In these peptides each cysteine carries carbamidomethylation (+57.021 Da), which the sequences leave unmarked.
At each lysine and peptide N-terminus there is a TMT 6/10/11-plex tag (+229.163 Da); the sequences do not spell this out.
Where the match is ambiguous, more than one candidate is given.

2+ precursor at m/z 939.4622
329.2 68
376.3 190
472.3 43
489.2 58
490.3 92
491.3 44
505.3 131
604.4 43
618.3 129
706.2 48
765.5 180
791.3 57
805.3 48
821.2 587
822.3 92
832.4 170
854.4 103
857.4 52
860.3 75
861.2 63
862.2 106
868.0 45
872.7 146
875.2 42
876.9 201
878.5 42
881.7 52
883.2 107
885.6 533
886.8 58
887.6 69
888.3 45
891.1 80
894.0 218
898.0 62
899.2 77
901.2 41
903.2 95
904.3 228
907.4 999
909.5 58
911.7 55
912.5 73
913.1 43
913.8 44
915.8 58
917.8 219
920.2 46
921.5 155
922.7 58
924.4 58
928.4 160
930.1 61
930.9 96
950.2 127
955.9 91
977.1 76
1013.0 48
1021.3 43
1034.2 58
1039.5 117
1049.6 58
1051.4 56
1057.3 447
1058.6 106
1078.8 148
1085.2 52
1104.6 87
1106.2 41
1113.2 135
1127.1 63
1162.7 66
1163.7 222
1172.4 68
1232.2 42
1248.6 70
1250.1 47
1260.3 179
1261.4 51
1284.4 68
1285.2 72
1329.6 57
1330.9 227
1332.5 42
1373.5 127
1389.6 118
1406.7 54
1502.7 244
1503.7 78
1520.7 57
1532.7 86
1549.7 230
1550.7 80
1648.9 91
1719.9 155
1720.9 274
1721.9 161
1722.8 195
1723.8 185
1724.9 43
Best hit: VCGCDEYFLEK
Reliability: 99%
Runners-up: none in contention
Modified residues: only the fixed ones; Species: Homo sapiens
Marked peaks:
376.3	y1
505.3	y2
618.3	y3
765.5	y4
928.4	y5
1057.3	y6
1332.5	y8
1389.6	y9
1549.7	y10
329.2	b1
489.2	b2
706.2	b4
821.2	b5
950.2	b6
1113.2	b7
1260.3	b8
1373.5	b9
1502.7	b10
1039.5	y6-H2O
822.3	b5 M+1
1261.4	b8 M+1
1503.7	b10 M+1
1550.7	y10 M+1

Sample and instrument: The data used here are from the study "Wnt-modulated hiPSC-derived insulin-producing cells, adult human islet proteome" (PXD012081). Sample origin: Homo sapiens. Sample details: run type: fraction series; material: hiPSC-derived pancreatic endocrine cells and adult pancreatic islets (mixed in TMT pool); extract: basic pH reversed-phase peptide fraction. Proteolysis was carried out with trypsin. Spectra from Orbitrap Fusion, fragmentation method CID. Fragments were measured at unit resolution, so match them within 0.5 m/z.